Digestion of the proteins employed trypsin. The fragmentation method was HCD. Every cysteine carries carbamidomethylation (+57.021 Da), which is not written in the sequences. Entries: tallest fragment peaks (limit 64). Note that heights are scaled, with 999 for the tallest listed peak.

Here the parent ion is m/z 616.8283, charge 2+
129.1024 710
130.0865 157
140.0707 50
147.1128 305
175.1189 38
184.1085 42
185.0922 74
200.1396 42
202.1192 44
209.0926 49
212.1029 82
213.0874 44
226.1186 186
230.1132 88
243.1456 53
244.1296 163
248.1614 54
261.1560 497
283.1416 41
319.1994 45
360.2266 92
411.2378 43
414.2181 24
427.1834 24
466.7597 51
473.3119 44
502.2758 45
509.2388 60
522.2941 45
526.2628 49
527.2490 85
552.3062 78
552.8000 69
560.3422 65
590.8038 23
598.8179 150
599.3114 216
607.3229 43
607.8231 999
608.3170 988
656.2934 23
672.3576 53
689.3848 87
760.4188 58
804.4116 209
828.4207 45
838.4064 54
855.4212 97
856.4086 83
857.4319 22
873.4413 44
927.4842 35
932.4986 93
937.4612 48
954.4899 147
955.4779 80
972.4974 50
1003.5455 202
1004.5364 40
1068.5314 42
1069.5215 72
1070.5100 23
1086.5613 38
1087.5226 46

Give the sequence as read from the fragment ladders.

The precursor is at m/z 616.8283, its charge is 2+, and its neutral mass is 1231.642 Da.

The y series goes from the C-terminus, and its starting value is water plus a proton (19.018):
y1 147.1128: +128.0950 = K
y2 261.1560: +114.0432 = N
y3 360.2266: +99.0706 = V
y4 473.3119: +113.0853 = L/I
y5 560.3422: +87.0303 = S
y6 689.3848: +129.0426 = E
y7 804.4116: +115.0268 = D
y8 932.4986: +128.0870 = K
y9 1003.5455: +71.0469 = A
MH+ - last y ion: 229.10 = a mass that would fit Q + T

From a start of one proton (1.007), the b ions read from the N-terminal end:
b2 230.1132: +229.1059 = a mass that would fit Q + T
b? 873.4413: +643.3281 = a stretch that the mass alone does not identify
b? 972.4974: +99.0561 = V
Beyond the last b ion, up to the whole peptide (MH+, less water): 242.14 = a mass that would fit E + L/I, or K + N

From these steps alone: [229.1059]AKDESLVNK. I and L are not distinguished.

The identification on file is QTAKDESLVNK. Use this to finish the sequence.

229.1059 Da is QT, whose residues add up to 229.106.
The whole peptide comes to 1231.641 Da, against 1231.642 measured.

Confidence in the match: 99%
Fragment ions: 607.8231 (precursor-H2O++), 608.3170 (precursor-NH3++), 129.1024 (y(1)-H2O), 261.1560 (y(2)), 147.1128 (y(1)), 804.4116 (y(7)), 1003.5455 (y(9)), 244.1296 (y(2)-NH3), 130.0865 (y(1)-NH3), 954.4899 (b(9)-H2O), 855.4212 (b(8)-H2O), 932.4986 (y(8)), 360.2266 (y(3)), 230.1132 (b(2)), 689.3848 (y(6)), 527.2490 (b(5)-NH3), 856.4086 (b(8)-NH3), 212.1029 (b(2)-H2O), 955.4779 (b(9)-NH3), 1069.5215 (b(10)-NH3), 552.8000 (y(10)++), 560.3422 (y(5)), 672.3576 (y(6)-NH3), 243.1456 (y(2)-H2O), 466.7597 (y(8)++), 972.4974 (b(9)), 526.2628 (b(5)-H2O), 502.2758 (y(9)++), 213.0874 (b(2)-NH3), 473.3119 (y(4)), 202.1192 (a(2)), 873.4413 (b(8)), 411.2378 (b(4)-H2O), 200.1396 (internal-AK), 1068.5314 (b(10)-H2O), 283.1416 (b(3)-H2O), 1086.5613 (b(10)), 656.2934 (b(6)-NH3)